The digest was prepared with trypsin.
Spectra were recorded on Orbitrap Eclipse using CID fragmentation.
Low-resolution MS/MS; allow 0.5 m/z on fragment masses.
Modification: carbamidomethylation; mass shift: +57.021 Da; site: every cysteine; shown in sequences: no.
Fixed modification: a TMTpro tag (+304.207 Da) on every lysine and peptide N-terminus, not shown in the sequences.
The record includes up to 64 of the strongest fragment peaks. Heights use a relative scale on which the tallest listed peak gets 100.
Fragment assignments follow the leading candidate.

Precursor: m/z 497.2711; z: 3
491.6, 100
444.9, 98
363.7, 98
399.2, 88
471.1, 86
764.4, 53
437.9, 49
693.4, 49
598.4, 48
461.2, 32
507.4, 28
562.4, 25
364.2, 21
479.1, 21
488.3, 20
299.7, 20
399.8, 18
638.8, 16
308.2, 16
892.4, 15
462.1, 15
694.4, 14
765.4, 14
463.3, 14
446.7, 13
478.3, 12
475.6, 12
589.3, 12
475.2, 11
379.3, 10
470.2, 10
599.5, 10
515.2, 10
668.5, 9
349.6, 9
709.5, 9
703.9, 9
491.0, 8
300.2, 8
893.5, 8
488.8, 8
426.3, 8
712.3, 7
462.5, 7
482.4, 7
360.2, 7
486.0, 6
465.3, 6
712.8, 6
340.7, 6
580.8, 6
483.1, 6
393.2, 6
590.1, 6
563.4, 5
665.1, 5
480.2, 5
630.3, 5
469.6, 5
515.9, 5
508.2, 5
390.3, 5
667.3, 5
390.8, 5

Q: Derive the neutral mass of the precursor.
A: 1488.791 Da, from (m/z − 1.00728) × 3.

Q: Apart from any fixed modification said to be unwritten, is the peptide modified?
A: Nope.

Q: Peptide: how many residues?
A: 10 amino acid residues.

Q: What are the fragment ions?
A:
y3 +NAR 360.2
y4 +F 507.4
y5 +W 693.4
y6 +A 764.4
y7 +Q 892.4
y7++ 446.7
y8++ +H 515.2
b2 +GV 461.2
b3 +H 598.4
b3++ 299.7
b4++ +Q 363.7
b5++ +A 399.2
b5-H2O++ 390.3
parent-H2O+++ 491.6
y4 13C 508.2
b3 13C 599.5
y5 13C 694.4
y6 13C 765.4
y7 13C 893.5

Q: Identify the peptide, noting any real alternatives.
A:
* GVHQAWFNAR (confident)